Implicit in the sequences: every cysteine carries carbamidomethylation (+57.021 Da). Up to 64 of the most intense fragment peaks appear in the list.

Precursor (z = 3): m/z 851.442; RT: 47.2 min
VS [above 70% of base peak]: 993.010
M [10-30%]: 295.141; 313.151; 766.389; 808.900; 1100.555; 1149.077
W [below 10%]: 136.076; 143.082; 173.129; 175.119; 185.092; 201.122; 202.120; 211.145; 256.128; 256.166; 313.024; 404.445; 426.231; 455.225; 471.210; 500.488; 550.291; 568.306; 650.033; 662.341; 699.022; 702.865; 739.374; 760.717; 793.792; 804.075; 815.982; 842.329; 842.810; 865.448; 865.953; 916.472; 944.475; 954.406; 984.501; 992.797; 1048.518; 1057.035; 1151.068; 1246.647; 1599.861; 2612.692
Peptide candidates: {"AALPSQPGTLPDLSRPPDSYSGLGR": "99%"}
Formula: C111H178N32O37
Matched intensity: 78%
Bond coverage: 12 of 24
Organism: Homo sapiens
Precursor neutral mass: 2551.304 Da
Explained peaks: y19(2+) 993.010, y22(2+) 1149.077, y22(3+) 766.389, y15(2+) 808.900, int PSQ-H2O 295.141, int PSQ 313.151, y21(2+) 1100.555, y10 1048.518, y7 739.374, y13(2+) 702.865, y20(2+) 1057.035, b3 256.166, y19-NH3(2+) 984.501, int LP 211.145, imm(Y) 136.076, y18(2+) 944.475, int PS 185.092, y1 175.119, y16(2+) 865.448, b2 143.082, b6 568.306, int LS 201.122, int PGT 256.128, int LS-CO 173.129

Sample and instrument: Derived from Homo sapiens. The data were collected using HCD fragmentation.